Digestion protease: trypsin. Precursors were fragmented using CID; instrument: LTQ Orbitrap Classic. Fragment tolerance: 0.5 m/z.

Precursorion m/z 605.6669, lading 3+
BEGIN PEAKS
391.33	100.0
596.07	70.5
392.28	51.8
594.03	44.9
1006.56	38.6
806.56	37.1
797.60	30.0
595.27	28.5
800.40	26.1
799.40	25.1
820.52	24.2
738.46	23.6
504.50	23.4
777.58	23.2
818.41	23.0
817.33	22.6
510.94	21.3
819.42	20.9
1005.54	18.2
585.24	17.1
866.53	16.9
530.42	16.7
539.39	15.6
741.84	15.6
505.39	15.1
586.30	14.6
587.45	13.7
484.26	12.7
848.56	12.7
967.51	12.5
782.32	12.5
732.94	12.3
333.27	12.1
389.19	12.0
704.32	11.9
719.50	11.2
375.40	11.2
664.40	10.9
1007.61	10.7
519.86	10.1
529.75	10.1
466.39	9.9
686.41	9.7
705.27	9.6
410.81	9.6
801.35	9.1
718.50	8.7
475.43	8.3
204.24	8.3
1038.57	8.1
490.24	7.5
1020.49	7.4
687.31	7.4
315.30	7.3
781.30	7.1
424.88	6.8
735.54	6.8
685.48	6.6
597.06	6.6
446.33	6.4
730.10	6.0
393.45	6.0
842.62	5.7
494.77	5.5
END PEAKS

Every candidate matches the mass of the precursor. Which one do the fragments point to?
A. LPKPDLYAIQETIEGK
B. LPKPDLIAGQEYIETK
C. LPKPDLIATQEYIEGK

Answer: C, LPKPDLIATQEYIEGK. The matched b and y ions number 9 for A, 14 for B and 19 for C.

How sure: confident
Labelled peaks: 204.24: y2; 315.30: y3-H2O; 333.27: y3; 424.88: b8 2+; 446.33: y4; 466.39: b9-H2O 2+; 475.43: b9 2+ or y8-H2O 2+; 484.26: y8 2+; 519.86: y9 2+; 539.39: b10 2+; 664.40: b6; 685.48: b12 2+; 730.10: y13-H2O 2+; 738.46: y6; 741.84: b13 2+; 777.58: b7; 797.60: b14-H2O 2+; 806.56: b14 2+; 842.62: y15-H2O 2+; 848.56: b8; 866.53: y7; 967.51: y8; 1020.49: y9-H2O; 1038.57: y9